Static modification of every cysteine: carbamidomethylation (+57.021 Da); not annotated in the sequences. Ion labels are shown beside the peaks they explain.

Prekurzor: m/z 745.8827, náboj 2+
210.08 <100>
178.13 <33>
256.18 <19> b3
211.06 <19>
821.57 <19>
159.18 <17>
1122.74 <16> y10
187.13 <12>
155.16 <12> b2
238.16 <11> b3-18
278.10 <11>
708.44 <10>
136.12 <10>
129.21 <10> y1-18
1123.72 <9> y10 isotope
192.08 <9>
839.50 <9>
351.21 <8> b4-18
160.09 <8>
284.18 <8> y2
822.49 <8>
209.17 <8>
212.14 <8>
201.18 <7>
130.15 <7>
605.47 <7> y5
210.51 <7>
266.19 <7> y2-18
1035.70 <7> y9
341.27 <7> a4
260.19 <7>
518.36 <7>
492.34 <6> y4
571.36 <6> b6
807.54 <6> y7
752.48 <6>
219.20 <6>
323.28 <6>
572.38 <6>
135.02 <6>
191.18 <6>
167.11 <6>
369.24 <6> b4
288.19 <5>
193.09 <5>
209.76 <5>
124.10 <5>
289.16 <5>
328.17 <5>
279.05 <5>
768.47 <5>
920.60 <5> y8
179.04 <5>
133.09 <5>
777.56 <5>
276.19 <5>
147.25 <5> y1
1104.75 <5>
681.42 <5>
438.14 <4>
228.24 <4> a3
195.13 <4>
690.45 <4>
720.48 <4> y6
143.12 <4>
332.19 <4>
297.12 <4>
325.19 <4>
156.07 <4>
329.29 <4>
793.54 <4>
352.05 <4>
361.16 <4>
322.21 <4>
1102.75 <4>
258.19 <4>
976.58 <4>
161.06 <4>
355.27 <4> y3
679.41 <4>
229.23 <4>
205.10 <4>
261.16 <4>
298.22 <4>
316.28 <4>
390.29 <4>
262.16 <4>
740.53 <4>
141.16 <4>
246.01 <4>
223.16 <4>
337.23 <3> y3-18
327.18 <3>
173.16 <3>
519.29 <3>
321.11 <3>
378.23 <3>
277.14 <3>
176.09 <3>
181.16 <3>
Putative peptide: PGTLSDLSDLHAHK (confidence 99%)
Modifications: none | Calculated monoisotopic mass: 1489.7525 Da | Precursor error: -1.1 ppm | Backbone bonds with an ion: 12 of 13 | Measured neutral mass: 1489.751 Da

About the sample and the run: The digesting enzyme was trypsin. Fragment ions were generated by HCD. Fragments were measured at unit resolution, so match them within 0.5 m/z.